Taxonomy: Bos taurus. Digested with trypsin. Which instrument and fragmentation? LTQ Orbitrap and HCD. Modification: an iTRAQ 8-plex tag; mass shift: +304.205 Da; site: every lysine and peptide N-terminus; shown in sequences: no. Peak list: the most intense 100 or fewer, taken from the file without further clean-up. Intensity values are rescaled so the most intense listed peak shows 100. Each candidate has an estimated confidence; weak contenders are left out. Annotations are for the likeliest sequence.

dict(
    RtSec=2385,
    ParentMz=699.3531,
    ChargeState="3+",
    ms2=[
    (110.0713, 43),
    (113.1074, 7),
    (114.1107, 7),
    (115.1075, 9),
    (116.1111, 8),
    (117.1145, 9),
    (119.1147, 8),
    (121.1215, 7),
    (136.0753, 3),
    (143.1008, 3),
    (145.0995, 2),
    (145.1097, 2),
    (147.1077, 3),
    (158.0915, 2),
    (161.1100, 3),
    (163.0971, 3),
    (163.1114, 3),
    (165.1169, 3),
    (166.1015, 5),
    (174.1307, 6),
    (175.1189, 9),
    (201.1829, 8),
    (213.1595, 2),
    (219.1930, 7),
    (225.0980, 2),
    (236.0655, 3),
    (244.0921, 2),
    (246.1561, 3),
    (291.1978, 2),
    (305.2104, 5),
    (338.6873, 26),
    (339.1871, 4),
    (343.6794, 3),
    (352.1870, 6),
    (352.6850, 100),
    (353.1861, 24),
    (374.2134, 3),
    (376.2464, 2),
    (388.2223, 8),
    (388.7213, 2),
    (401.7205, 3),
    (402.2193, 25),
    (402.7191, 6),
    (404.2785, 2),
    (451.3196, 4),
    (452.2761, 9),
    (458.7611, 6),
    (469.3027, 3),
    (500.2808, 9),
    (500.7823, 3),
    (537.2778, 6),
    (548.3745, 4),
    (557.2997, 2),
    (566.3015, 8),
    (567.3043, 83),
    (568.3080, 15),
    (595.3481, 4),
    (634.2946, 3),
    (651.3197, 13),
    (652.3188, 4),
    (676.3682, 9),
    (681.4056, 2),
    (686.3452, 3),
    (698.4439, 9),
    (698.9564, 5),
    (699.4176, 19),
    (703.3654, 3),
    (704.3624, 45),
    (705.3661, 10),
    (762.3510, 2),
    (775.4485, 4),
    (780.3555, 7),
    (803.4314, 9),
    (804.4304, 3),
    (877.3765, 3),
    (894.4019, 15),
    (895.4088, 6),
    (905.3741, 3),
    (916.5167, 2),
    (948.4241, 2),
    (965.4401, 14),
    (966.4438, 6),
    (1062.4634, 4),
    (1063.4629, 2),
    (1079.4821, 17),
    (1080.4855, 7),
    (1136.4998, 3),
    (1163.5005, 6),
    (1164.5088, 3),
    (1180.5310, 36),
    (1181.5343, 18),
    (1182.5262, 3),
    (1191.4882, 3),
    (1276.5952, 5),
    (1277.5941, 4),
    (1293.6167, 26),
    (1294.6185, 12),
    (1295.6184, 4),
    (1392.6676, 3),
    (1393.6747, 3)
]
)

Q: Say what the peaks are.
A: b3(2+) at 352.6850 | b2 at 567.3043 | b3 at 704.3624 | immonium H at 110.0713 | y10 at 1180.5310 | y11 at 1293.6167 | b4(2+) at 402.2193 | b3(2+) isotope at 353.1861 | y10 isotope at 1181.5343 | y9 at 1079.4821 | y7 at 894.4019 | b2 isotope at 568.3080 | y8 at 965.4401 | y5 at 651.3197 | y11 isotope at 1294.6185 | b3 isotope at 705.3661 | reporter ion at 117.1145 | b4 at 803.4314 | b1 at 452.2761 | a3 at 676.3682 | y1 at 175.1189 | reporter ion at 115.1075 | b6-18(2+) at 500.2808 | reporter ion at 116.1111 | b7(2+) at 566.3015 | reporter ion at 119.1147 | reporter ion at 114.1107 | y9 isotope at 1080.4855 | y6 at 780.3555 | reporter ion at 113.1074 | reporter ion at 121.1215 | y10-17 at 1163.5005 | b4(2+) isotope at 402.7191 | y7 isotope at 895.4088 | b5(2+) at 458.7611 | y8 isotope at 966.4438 | y4 at 537.2778 | y11-17 at 1276.5952 | intact tag at 305.2104 | y9-17 at 1062.4634 | y5 isotope at 652.3188 | y11-17 isotope at 1277.5941 | y11 2nd isotope at 1295.6184 | y2 at 246.1561 | b3-18 at 686.3452 | y10-17 isotope at 1164.5088 | y7-17 at 877.3765 | y3 at 374.2134 | b3-18(2+) at 343.6794 | y12 isotope at 1393.6747 | y5-17 at 634.2946 | immonium Y at 136.0753 | b4 isotope at 804.4304 | y12 at 1392.6676 | b6-18(2+) isotope at 500.7823 | y6-18 at 762.3510 | y9-17 isotope at 1063.4629 | b5 at 916.5167 | internal VI at 213.1595 | y8-17 at 948.4241 | y1-17 at 158.0915 | internal NE at 244.0921 | b7-18(2+) at 557.2997

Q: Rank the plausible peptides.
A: FDHVITNANENYQAR (99%)

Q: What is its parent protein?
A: Complement C1q subcomponent subunit B (C1QB, Q2KIV9), residues 136 to 150.

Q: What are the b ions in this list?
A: b1, b2, b3, b4, b5 and b7.

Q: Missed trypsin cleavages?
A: There are none.